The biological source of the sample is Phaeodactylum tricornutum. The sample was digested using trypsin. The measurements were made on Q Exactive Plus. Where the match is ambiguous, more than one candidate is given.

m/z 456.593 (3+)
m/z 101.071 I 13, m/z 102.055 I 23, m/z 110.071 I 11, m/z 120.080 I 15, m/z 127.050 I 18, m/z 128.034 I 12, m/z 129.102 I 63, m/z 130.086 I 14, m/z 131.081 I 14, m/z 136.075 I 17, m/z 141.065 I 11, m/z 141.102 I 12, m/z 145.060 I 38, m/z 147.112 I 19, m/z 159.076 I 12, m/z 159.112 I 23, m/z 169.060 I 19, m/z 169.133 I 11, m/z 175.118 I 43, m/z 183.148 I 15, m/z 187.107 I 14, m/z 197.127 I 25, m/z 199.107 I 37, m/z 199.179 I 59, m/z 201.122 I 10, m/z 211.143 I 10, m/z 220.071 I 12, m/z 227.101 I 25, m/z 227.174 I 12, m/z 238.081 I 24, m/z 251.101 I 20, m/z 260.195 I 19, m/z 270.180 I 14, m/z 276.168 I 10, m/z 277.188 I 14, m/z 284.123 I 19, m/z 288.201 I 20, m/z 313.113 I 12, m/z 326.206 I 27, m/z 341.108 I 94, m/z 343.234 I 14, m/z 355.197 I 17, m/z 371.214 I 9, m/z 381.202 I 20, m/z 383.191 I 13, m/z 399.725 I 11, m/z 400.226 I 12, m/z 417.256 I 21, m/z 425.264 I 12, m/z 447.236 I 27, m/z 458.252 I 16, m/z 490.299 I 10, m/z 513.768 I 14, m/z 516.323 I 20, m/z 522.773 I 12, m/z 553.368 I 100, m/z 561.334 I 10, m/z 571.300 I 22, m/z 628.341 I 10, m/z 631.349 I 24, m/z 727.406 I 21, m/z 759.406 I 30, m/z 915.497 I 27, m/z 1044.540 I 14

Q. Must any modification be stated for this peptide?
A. No, none.

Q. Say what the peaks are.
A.
175.12: y1
417.26: y3
516.32: y4
631.35: y5
759.41: y6
915.50: y8
458.25: y8 2+
1044.54: y9
522.77: y9 2+
571.30: y10 2+
381.20: y10 3+
227.17: b2
400.23: y3-NH3
513.77: y9-H2O 2+
199.18: a2
284.12: internal-PEG
383.19: internal-PEGV
101.07: immonium Q
102.06: immonium E

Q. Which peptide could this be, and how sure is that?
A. LLPEGVQDVNKR (confidence 99%)